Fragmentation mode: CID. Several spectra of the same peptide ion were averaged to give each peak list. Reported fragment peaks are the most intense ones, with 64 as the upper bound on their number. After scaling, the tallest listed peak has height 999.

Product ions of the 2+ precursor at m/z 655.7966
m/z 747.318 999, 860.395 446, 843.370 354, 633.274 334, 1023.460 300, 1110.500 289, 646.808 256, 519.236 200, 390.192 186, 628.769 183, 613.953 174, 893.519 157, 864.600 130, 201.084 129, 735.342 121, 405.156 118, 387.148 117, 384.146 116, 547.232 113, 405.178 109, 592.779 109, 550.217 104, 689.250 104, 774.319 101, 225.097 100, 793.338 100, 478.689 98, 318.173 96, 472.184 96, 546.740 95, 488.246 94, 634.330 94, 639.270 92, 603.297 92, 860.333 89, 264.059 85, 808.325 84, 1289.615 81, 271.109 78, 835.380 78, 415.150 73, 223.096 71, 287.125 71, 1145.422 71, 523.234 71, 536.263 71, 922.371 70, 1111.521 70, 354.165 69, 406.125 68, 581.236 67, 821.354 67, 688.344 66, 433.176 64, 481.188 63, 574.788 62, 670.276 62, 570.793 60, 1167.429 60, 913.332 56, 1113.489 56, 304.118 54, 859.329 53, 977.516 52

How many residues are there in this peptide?
Residues: 11.

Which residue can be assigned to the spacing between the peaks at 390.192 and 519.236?
The interval measures 129.044 and matches glutamate (E), residue mass 129.043.

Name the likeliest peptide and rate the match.
EASYLNNENEK [0.99]

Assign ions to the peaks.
{"390.192": "y3", "519.236": "y4", "633.274": "y5", "747.318": "y6", "860.395": "y7", "1023.460": "y8", "1110.500": "y9", "201.084": "b2", "843.370": "y7-NH3", "546.740": "y9-H2O++", "547.232": "y9-NH3++", "1111.521": "y9 iso1"}

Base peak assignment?
That's y6 at m/z 747.318, in other words the last 6 residues (NNENEK), charge 1+.

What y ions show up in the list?
y3, y4, y5, y6, y7, y8 and y9.